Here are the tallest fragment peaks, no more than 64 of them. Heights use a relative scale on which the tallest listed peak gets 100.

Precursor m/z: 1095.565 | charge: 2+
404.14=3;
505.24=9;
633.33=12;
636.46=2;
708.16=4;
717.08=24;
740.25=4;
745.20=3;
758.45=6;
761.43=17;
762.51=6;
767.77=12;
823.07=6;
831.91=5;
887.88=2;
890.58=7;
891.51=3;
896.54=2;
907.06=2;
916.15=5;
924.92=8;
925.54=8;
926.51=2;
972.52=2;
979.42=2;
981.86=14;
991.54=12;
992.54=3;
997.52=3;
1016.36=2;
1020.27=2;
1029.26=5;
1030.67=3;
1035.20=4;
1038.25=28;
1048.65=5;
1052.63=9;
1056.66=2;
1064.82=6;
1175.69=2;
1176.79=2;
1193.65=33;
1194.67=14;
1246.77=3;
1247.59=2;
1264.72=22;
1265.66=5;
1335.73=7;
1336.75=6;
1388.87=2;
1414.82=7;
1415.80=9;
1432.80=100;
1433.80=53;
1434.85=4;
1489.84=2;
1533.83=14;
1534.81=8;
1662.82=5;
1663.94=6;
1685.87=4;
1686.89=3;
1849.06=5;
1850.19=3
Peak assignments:
y14 1432.80
y14 13C 1433.80
y11 1193.65
y20++ 1038.25
y14++ 717.08
y12 1264.72
y7 761.43
y19++ 981.86
y11 13C 1194.67
y15 1533.83
y6 633.33
y9 991.54
y15++ 767.77
y5 505.24
y14-NH3 1415.80
y18++ 924.92
y15 13C 1534.81
y14-H2O 1414.82
y13 1335.73
y8 890.58
y13 13C 1336.75
y7 13C 762.51
b7 758.45
y16 13C 1663.94
y16++ 831.91
y12 13C 1265.66
y16 1662.82
y18 1849.06
b16 1685.87
b7-H2O 740.25
b16 13C 1686.89
y18 13C 1850.19
y4 404.14
y12-H2O 1246.77
y9 13C 992.54
b10 997.52
y8 13C 891.51
y11-H2O 1175.69
y17++ 896.54
b10-H2O 979.42
y19-H2O++ 972.52
y11-H2O 13C 1176.79
Match: DLLGEETPAATTTEKKTAASR
ID confidence: 0.99
PTMs: none; Formula: C91H156N26O36; Intensity explained: 86%; Backbone bonds with an ion: 16 of 20; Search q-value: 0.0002; From protein: Ribosome-associated protein oga1 (oga1, O42914); Organism: Schizosaccharomyces pombe; Order not fixed by the main ion series: A18-R21

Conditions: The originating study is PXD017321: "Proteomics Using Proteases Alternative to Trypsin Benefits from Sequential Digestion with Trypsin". Sampled organism(s): Schizosaccharomyces pombe OY26. Sample details: strain: oy26; material: whole cell lysate; extract: in-gel digest with AspN. Enzyme used for proteolysis: Asp-N. Run on LTQ Orbitrap Elite, fragmented with CID. Fragment m/z values are accurate only to about 0.5.